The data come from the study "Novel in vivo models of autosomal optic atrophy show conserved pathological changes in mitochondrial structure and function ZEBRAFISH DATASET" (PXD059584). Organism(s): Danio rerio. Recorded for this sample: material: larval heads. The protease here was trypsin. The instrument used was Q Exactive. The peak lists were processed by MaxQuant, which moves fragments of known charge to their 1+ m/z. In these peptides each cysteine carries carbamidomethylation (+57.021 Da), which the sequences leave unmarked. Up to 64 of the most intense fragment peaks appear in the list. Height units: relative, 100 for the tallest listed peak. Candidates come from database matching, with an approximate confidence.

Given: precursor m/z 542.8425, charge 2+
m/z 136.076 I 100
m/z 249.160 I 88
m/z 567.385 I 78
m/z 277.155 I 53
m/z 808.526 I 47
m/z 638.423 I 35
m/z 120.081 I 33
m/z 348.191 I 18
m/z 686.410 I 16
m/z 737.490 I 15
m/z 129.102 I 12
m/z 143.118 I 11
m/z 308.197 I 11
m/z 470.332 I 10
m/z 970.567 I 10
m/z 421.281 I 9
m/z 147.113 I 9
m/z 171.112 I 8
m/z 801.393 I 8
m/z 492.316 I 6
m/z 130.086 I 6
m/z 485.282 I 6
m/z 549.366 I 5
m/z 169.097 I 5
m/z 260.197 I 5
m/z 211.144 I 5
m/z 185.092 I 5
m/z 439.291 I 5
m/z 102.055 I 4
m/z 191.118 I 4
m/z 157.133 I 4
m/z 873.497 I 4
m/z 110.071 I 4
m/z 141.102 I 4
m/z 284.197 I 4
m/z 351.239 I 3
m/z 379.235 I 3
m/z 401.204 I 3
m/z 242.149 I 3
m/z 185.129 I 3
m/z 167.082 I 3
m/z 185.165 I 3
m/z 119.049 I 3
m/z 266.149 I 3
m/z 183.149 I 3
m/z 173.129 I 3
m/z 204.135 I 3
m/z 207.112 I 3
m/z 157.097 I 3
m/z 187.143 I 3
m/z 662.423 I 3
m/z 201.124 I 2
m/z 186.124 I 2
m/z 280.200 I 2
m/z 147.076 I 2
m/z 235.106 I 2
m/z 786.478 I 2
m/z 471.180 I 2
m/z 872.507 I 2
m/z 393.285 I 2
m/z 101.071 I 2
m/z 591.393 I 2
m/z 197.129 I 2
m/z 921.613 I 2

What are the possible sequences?
YLAVAPPIIK
Estimated confidence: 0.99
Next best: none in contention

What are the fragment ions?
129.102: y(1)-H2O, 130.086: y(1)-NH3, 136.076: immonium Y, 141.102: internal AP-CO, 143.118: internal AV-CO, 147.113: y(1), 157.133: internal LA-CO, 169.097: internal AP, 171.112: internal AV, 183.149: internal PI-CO, 185.129: internal LA, 211.144: internal PI, 242.149: internal AVA, 249.160: a(2), 260.197: y(2), 266.149: internal APP, 277.155: b(2), 284.197: y(5) 2+, 308.197: internal PPI, 348.191: b(3), 379.235: internal APPI, 421.281: internal PPII, 470.332: y(4), 567.385: y(5), 638.423: y(6), 737.490: y(7), 808.526: y(8), 921.613: y(9)

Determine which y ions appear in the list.
y1, y2, y4, y5, y6, y7, y8 and y9.